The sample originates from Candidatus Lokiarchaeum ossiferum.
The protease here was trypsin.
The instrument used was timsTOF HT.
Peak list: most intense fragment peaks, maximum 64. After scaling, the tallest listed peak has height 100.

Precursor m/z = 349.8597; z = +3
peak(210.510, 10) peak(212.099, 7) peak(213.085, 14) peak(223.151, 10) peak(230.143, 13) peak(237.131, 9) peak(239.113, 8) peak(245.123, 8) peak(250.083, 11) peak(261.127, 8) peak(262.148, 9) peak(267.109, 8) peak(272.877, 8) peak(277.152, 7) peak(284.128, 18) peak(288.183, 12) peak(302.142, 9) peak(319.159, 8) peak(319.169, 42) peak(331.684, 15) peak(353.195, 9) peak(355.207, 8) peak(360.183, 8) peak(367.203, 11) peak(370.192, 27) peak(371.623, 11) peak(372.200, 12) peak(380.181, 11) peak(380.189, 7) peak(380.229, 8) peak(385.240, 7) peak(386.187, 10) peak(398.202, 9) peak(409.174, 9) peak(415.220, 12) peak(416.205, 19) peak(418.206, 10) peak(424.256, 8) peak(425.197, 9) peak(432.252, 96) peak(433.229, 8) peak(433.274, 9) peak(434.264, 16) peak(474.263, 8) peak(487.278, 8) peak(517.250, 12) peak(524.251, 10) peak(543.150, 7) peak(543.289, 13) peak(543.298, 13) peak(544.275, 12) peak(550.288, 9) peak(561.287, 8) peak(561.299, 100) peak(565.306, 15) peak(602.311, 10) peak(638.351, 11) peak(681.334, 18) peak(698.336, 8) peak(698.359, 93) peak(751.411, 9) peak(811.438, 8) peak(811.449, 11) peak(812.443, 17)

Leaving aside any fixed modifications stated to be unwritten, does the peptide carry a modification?
Modifications to report: none.

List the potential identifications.
VHLHEIGSR
Certainty: secure
Runners-up: none

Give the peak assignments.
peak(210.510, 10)[?] peak(212.099, 7)[?] peak(213.085, 14)[?] peak(223.151, 10)[?] peak(230.143, 13)[?] peak(237.131, 9)[b2] peak(239.113, 8)[int. HE-28] peak(245.123, 8)[y2-17] peak(250.083, 11)[?] peak(261.127, 8)[?] peak(262.148, 9)[y2] peak(267.109, 8)[int. HE] peak(272.877, 8)[?] peak(277.152, 7)[?] peak(284.128, 18)[?] peak(288.183, 12)[?] peak(302.142, 9)[y3-17] peak(319.159, 8)[?] peak(319.169, 42)[y3] peak(331.684, 15)[?] peak(353.195, 9)[?] peak(355.207, 8)[?] peak(360.183, 8)[?] peak(367.203, 11)[?] peak(370.192, 27)[?] peak(371.623, 11)[?] peak(372.200, 12)[?] peak(380.181, 11)[?] peak(380.189, 7)[int. LHE] peak(380.229, 8)[?] peak(385.240, 7)[?] peak(386.187, 10)[?] peak(398.202, 9)[?] peak(409.174, 9)[?] peak(415.220, 12)[y4-17] peak(416.205, 19)[?] peak(418.206, 10)[?] peak(424.256, 8)[?] peak(425.197, 9)[?] peak(432.252, 96)[y4] peak(433.229, 8)[?] peak(433.274, 9)[?] peak(434.264, 16)[?] peak(474.263, 8)[?] peak(487.278, 8)[b4] peak(517.250, 12)[int. HLHE] peak(524.251, 10)[?] peak(543.150, 7)[?] peak(543.289, 13)[y5-18] peak(543.298, 13)[?] peak(544.275, 12)[y5-17] peak(550.288, 9)[?] peak(561.287, 8)[?] peak(561.299, 100)[y5] peak(565.306, 15)[?] peak(602.311, 10)[?] peak(638.351, 11)[?] peak(681.334, 18)[y6-17] peak(698.336, 8)[?] peak(698.359, 93)[y6] peak(751.411, 9)[?] peak(811.438, 8)[y7] peak(811.449, 11)[?] peak(812.443, 17)[?]

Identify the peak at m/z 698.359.
Peak m/z 698.359 -> y6: the last 6 residues (HEIGSR), charge 1+.